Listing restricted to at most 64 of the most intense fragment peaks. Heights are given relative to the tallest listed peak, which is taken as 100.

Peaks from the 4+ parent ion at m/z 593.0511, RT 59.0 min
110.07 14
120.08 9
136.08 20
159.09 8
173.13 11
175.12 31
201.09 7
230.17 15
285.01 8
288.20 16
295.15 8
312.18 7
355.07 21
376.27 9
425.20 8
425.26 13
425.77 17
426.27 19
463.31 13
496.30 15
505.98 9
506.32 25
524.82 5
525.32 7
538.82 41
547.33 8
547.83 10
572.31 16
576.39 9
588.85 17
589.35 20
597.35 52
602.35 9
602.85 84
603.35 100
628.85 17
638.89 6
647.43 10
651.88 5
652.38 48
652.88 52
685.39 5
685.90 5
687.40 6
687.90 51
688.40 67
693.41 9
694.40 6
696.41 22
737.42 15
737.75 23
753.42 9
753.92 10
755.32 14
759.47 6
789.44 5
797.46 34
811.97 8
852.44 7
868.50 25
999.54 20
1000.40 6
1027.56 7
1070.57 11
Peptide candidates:
* (tmt)-DSC(cam)YMNIIMYRPYGK(tmt): 90%
Mods: a TMT 6/10/11-plex tag on the N-terminus, carbamidomethylation on C3 and a TMT 6/10/11-plex tag on K15 | Molecular formula: C100[13C]8H167N23[15N]2O28S3 | Calculated monoisotopic mass: 2368.1784 Da | Mass error: -1.3 ppm | Share of listed intensity explained: 11% | Backbone bonds with an ion: 7 of 14 | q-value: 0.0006 | From protein: L-gulonolactone oxidase (Gulo, P58710) | Position in protein: 358-372
Peak labels:
- 136.08: immonium Y
- 230.17: tag ion
- 376.27: y1
- 425.26: y5++
- 572.31: y7++
- 628.85: y8++
- 685.39: y9++
- 685.90: y9++ isotope
- 693.41: y4
- 755.32: b4
- 1000.40: b6

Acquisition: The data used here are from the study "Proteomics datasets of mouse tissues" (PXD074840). The biological source of the sample is Mus musculus. Conditions of this sample: strain: C57BL/6N; sex: male and female mixed in TMT set. Digestion of the proteins employed trypsin. Spectra were acquired by HCD fragmentation; the instrument was Orbitrap Exploris 240.